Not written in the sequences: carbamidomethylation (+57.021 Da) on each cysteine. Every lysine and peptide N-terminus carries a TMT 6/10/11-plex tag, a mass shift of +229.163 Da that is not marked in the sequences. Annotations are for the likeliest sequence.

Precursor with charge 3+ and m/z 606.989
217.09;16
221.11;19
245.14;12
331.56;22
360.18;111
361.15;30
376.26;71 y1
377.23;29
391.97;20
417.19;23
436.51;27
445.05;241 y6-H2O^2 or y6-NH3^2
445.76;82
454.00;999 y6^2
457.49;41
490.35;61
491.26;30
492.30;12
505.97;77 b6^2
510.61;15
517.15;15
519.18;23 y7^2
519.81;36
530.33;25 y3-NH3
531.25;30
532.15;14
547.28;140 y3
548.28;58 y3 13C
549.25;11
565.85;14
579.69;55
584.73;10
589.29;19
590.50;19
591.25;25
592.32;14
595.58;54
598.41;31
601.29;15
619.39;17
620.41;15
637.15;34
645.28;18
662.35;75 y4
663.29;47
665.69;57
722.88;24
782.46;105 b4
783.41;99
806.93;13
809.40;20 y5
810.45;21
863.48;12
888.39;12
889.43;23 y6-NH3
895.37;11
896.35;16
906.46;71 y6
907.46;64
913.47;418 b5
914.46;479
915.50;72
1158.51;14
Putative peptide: FIEYMPFDGNK, secure
Modifications: only the fixed ones | Theoretical neutral mass: 1817.9428 Da | Backbone bonds with an ion: 6 of 10 | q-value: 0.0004 | Neutral mass: 1817.945 Da | Order not fixed by the main ion series: F1-Y4, G9-N10

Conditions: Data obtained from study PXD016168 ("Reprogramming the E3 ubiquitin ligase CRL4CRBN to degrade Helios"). Origin (species): Homo sapiens. The sample: run type: fraction series; strain: Jurkat; material: cells; health: T-cell acute lymphoblastic leukemia cell line; time: 4 hours; tmt channels: vehicle (DMSO) x3, ALV1 1 µM, ALV2 1 µM; fraction: 2. Proteolysis: trypsin. Setup: Orbitrap Fusion Lumos, CID. Low-resolution MS/MS; allow 0.5 m/z on fragment masses.